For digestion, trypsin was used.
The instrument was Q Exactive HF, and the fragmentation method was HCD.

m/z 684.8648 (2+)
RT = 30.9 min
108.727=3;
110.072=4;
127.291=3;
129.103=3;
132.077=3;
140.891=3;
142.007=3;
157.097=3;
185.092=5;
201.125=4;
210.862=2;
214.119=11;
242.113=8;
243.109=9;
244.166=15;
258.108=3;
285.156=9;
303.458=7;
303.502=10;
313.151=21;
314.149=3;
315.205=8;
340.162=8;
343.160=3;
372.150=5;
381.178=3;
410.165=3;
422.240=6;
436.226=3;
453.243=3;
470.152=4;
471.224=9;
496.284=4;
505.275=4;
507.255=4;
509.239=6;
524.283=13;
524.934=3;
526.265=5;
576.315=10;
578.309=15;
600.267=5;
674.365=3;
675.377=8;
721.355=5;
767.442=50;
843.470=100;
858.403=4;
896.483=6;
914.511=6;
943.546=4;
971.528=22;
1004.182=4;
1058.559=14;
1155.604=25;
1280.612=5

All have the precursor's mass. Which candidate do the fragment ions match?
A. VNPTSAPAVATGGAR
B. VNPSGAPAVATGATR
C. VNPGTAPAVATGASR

(B)
Ion matches (b and y): 4 for A, 12 for B and 4 for C.

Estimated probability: 99%
Peak annotations:
157.10	internal PS-CO
185.09	internal PS
214.12	b2
242.11	internal PSG
313.15	internal PSGA
381.18	b4-NH3
422.24	y9++
505.28	y5
509.24	b6-NH3
526.27	b6
576.32	y6
578.31	y13++
675.38	y7
843.47	y9
896.48	y10-H2O
914.51	y10
971.53	y11
1058.56	y12
1155.60	y13